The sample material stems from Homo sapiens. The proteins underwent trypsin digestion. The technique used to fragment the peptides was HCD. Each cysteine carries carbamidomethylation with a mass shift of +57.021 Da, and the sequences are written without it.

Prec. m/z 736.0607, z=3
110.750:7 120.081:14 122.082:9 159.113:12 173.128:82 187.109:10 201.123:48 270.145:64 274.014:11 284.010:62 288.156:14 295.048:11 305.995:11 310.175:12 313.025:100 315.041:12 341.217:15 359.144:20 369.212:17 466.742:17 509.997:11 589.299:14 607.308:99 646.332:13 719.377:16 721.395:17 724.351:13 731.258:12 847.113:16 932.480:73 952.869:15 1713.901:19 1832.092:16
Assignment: SLSVLSSSTIIANPDIPEAYK as its M+1 isotope
Confidence: 0.90
Other contenders: none
Elemental formula: C98H161N23O34; Protein match: Replication protein A 70 kDa DNA-binding subunit (RPA1, P27694); Location: 390-410; Protein's organism: Homo sapiens; Residues the ladder does not order: S1-L2, V4-N13, P14-I16, P17-A19, Y20-K21
What each peak is:
y2 310.175
y5 607.308
y8 932.480
y8^2 466.742
b2 201.123
b3 288.156
y5-H2O 589.299
b3-H2O 270.145
b4-H2O 369.212
a2 173.128
internal-SV-CO 159.113
internal-SV 187.109